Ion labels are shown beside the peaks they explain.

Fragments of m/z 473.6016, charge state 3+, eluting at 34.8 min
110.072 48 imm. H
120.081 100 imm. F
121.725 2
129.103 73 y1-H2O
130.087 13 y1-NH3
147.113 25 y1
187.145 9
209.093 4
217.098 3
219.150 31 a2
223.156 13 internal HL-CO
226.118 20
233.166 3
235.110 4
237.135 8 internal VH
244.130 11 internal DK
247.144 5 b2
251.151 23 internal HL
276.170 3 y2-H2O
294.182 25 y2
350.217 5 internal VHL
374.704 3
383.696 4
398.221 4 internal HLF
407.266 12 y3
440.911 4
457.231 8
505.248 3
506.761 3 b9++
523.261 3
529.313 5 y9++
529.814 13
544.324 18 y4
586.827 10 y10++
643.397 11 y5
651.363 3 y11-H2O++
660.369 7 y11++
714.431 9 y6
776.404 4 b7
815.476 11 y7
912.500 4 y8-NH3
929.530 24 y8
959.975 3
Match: VFDKNTAVHLFK
ID confidence: 0.99
Error: +7.9 ppm; Explained intensity: 86%; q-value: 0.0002; Protein's organism: Dictyostelium discoideum; Measured neutral mass: 1417.783 Da

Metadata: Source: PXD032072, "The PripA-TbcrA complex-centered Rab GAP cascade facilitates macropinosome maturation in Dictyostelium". organism=Dictyostelium discoideum. Digestion protease: trypsin. Acquisition: HCD on Q Exactive.